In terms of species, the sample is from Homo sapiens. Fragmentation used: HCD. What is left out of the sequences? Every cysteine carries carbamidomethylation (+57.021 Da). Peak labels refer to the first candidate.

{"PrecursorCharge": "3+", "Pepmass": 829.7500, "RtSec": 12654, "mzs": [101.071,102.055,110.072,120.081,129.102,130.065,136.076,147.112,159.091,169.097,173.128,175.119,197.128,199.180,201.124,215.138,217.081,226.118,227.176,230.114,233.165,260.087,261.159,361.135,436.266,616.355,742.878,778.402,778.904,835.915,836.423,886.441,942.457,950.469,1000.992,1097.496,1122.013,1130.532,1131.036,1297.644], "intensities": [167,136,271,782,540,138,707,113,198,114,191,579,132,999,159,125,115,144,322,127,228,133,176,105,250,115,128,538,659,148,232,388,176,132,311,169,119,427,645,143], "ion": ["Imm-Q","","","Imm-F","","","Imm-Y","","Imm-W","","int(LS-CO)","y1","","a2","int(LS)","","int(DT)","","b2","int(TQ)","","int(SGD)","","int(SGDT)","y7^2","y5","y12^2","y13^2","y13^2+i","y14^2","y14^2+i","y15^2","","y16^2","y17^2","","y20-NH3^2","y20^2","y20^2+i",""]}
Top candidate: LLSGDTQTDATSFYDRVWAAIR via the M+1 peak
Estimated confidence: 0.90
Mods: none; Calculated monoisotopic mass: 2485.2238 Da; Matched intensity: 77%; Organism: Homo sapiens; Precursor neutral mass: 2486.228 Da (M+1 peak)